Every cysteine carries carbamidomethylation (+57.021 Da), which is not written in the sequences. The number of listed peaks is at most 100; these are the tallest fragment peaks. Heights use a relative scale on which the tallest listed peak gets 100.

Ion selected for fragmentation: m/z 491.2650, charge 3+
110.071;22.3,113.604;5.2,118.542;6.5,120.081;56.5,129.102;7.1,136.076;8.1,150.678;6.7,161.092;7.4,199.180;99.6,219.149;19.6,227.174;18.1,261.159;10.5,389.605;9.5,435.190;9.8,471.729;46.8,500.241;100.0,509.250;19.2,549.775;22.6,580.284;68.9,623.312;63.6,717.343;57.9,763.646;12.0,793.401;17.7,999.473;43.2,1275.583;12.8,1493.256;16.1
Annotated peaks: y4 (509.25); y5 +A (580.28); y6 +H (717.34); y8++ +PQ (471.73); y9 +G (999.47); y9++ (500.24); y10++ +V (549.78); y11++ +F (623.31); b2 +LI (227.17); a2 (199.18); internal IF (261.16); imm. H (110.07); imm. F (120.08); imm. Y (136.08)
Leading candidate: LIFVGPQHAGNYR (confident, 99%)
Error: -0.0 ppm
Bond coverage: 7 of 12
Organism: Homo sapiens

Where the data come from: Taxon: Homo sapiens. Precursors were fragmented using HCD.